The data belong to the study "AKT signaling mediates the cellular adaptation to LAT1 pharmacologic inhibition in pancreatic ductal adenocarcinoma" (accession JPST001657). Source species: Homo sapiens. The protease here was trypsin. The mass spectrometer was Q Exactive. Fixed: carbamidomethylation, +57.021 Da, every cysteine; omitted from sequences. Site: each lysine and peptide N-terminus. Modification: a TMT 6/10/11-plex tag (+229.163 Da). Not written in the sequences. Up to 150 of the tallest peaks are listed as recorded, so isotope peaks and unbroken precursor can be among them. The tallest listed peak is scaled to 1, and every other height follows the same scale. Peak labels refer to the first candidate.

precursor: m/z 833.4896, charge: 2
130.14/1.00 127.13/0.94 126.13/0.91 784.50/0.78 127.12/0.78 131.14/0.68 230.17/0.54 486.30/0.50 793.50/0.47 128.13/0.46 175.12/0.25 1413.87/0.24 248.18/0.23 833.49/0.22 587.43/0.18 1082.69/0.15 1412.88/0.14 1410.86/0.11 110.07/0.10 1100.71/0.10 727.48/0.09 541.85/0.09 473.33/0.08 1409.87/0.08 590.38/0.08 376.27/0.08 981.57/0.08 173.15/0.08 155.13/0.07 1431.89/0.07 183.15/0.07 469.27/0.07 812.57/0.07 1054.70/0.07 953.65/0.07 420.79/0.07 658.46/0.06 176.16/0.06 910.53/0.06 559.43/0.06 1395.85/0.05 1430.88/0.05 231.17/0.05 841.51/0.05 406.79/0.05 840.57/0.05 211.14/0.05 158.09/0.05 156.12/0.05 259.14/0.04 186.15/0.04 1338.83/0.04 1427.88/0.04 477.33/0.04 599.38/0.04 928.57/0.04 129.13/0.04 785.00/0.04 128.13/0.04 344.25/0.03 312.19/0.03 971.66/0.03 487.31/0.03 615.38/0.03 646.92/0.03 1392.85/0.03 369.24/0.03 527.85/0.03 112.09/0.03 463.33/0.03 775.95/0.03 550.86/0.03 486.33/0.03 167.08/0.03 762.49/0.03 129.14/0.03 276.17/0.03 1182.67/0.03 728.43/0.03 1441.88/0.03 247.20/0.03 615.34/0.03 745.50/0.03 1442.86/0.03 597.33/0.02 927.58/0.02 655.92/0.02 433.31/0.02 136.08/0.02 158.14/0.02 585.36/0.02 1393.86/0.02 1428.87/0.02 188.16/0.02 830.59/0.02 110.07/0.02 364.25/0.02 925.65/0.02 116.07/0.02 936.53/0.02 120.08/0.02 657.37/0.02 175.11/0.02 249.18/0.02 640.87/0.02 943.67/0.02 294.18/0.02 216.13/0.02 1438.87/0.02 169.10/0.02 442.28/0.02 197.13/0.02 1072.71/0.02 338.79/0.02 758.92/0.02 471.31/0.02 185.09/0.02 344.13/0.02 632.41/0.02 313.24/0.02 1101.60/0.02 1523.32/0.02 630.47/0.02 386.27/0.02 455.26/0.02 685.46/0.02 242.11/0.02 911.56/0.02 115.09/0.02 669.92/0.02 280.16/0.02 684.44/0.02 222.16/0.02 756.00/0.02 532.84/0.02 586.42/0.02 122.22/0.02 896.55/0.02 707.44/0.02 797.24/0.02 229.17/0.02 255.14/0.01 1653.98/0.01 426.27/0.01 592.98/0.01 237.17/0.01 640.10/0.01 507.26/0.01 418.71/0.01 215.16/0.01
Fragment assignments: y1 +R at 175.12 | y2 +T at 276.17 | y4 +PL at 486.30 | y5 +E at 615.34 | y6 +L at 728.43 | y7 +I at 841.51 | b1 +K at 587.43 | b2 +A at 658.46 | y1-NH3 at 158.09 | y2-NH3 at 259.14 | y4-NH3 at 469.27 | y5-H2O at 597.33 | y8-H3PO4 at 910.53 | y9-H3PO4 at 981.57 | b3-H3PO4 at 727.48 | b4-H3PO4 at 840.57 | b5-H3PO4 at 953.65 | b5-H3PO4²⁺ at 477.33 | b6-H3PO4 at 1082.69 | b6-H3PO4²⁺ at 541.85 | b7-H3PO4²⁺ at 590.38 | b8-H3PO4²⁺ at 646.92 | a1 at 559.43 | a2 at 630.47 | precursor-H3PO4²⁺ at 784.50 | precursor²⁺ at 833.49 | int PLT-H2O at 294.18 | int PLT at 312.19 | immonium R-NH3 at 112.09 | tag ion at 230.17 | reporter at 126.13 | reporter at 127.12 | reporter at 127.13 | reporter at 128.13 | reporter at 128.13 | reporter at 129.13 | reporter at 129.14 | reporter at 130.14 | reporter at 131.14 | tag ion M+1 at 231.17 | y4 M+1 at 487.31 | precursor-H3PO4²⁺ M+1 at 785.00
Proposed sequence: KAS[Phospho]ILEPLTR (prob. 99%)
PTMs: phosphorylation on S3; Monoisotopic mass: 1664.9632 Da; Cleavages seen: 8 of 9; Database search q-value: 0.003; Protein match: Protein ELFN1 (ELFN1, P0C7U0); Protein positions: 733-742; Neutral mass: 1664.965 Da